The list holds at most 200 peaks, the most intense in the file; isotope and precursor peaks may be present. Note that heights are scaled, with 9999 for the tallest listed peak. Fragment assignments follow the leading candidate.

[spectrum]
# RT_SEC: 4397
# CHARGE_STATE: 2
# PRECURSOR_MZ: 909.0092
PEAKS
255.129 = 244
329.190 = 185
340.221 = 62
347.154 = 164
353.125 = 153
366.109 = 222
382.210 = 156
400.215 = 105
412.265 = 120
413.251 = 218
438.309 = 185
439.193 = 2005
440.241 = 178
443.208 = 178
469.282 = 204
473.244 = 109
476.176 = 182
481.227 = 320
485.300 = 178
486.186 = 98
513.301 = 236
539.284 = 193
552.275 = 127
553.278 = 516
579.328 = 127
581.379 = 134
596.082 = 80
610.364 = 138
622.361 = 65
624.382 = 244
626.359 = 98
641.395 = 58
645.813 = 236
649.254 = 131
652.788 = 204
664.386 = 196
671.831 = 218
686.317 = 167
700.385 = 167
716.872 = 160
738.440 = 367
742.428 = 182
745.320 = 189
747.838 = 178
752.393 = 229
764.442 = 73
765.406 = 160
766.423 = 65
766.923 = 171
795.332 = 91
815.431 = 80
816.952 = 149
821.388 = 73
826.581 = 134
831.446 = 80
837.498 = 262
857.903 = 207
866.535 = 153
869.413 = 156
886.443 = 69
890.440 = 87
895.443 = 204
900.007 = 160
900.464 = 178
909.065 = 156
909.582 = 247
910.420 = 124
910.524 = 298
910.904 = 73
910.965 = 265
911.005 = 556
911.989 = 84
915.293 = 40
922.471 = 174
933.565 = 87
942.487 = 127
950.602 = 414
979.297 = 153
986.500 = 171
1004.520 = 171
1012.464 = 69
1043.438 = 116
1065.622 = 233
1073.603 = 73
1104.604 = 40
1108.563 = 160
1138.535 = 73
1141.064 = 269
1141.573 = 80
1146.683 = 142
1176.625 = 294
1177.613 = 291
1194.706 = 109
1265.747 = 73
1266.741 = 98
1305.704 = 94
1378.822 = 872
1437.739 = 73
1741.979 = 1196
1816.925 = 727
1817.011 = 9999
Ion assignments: 382.210 b(4)-H2O, 400.215 b(4), 438.309 int. IKPV, 439.193 y(4), 513.301 b(5), 552.275 y(5), 641.395 b(6), 700.385 y(13)-H2O^2, 738.440 b(7), 752.393 y(7), 766.423 y(14)^2, 816.952 y(15)^2, 900.007 precursor-H2O^2, 933.565 b(9)-NH3, 950.602 b(9), 1065.622 b(10), 1176.625 y(11), 1265.747 b(12), 1266.741 b(12) 13C, 1378.822 b(13), 1741.979 b(16), 1817.011 precursor
First choice: AITNIKPVLDTVLPHEG
Probability correct: 0.99
Next best: none found
Calculated monoisotopic mass: 1816.0094 Da
Error: -3.1 ppm
Explained intensity: 56%
Bonds covered: 11 of 16
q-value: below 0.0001
Order not shown by the fragments: A1-I2, V8-L9, T11-V12, P14-E16

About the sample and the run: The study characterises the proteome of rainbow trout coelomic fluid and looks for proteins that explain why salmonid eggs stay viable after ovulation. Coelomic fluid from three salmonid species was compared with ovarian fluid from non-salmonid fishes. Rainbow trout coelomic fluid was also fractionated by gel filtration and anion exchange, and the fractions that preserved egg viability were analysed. Proteins were proteolysed with trypsin. The peptides were measured on timsTOF Pro.